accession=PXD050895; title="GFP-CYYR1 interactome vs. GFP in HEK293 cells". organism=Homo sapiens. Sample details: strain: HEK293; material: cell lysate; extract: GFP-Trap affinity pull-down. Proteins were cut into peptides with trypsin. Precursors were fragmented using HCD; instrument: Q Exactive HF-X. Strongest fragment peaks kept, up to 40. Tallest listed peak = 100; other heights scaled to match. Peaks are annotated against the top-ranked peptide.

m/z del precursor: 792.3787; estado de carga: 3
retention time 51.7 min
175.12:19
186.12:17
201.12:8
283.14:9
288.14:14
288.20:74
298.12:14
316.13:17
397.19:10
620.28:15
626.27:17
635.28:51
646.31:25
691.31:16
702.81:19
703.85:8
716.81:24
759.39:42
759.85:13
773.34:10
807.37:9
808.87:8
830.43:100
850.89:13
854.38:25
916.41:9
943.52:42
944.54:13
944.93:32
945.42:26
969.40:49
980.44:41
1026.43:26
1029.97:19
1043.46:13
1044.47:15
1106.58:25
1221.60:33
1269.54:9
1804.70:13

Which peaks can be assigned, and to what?
175.12 y1 +R, 288.20 y2 +L, 646.31 y5 +NED, 759.39 y6 +L, 830.43 y7 +A, 943.52 y8 +I, 1106.58 y9 +Y, 1221.60 y10 +D, 620.28 b5, 691.31 b6 +A, 854.38 b7 +Y, 969.40 b8 +D, 1026.43 b9 +G, 1269.54 b11 +KD, 635.28 b11^2, 716.81 b12^2 +Y, 773.34 b13^2 +I, 808.87 b14^2 +A, 1044.47 b18^2, 626.27 b11-H2O^2, 186.12 internal-GK

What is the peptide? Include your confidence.
GYRQDAYDGKDYIALNEDLR, 99%